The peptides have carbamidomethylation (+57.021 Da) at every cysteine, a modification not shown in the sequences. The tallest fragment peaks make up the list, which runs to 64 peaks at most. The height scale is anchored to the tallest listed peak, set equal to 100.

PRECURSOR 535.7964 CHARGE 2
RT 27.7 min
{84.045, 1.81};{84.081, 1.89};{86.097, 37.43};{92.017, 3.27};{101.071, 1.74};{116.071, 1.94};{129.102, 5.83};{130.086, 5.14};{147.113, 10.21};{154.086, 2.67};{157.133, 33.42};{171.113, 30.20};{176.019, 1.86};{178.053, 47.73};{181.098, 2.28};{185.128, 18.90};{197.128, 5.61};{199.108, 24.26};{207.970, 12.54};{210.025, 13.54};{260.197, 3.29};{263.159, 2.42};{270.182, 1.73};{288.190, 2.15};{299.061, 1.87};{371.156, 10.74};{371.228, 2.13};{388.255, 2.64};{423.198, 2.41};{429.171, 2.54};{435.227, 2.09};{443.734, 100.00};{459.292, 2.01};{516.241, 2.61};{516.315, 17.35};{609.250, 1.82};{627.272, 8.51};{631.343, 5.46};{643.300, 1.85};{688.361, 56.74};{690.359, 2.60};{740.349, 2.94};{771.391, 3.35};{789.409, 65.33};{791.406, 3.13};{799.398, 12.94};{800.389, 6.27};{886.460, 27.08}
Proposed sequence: LAPTGDGAQIK
Est. probability: 99%
Not ruled out: none
PTMs: none
Calculated monoisotopic mass: 1069.5768 Da
Precursor error: +1.4 ppm
Intensity explained: 76%
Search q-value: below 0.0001
Protein's organism: Amycolatopsis mediterranei
Measured neutral mass: 1069.578 Da
Order taken from the database: L1-A2
Labelled peaks: immonium Q-NH3 84.045, immonium K-NH3 84.081, immonium L/I 86.097, immonium Q 101.071, y1-H2O 129.102, y1-NH3 130.086, y1 147.113, a2 157.133, internal PT-CO 171.113, internal PT-H2O 181.098, b2 185.128, internal PT 199.108, y2 260.197, internal PTGD 371.156, y3-NH3 371.228, y3 388.255, y9(2+) 443.734, y4 459.292, y5 516.315, y6 631.343, y7 688.361, y8 789.409, y9 886.460

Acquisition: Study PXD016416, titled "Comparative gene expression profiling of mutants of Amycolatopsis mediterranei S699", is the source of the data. The sample was taken from Amycolatopsis mediterranei S699. Conditions of this sample: material: cells. Digestion enzyme: trypsin. The instrument used was Q Exactive.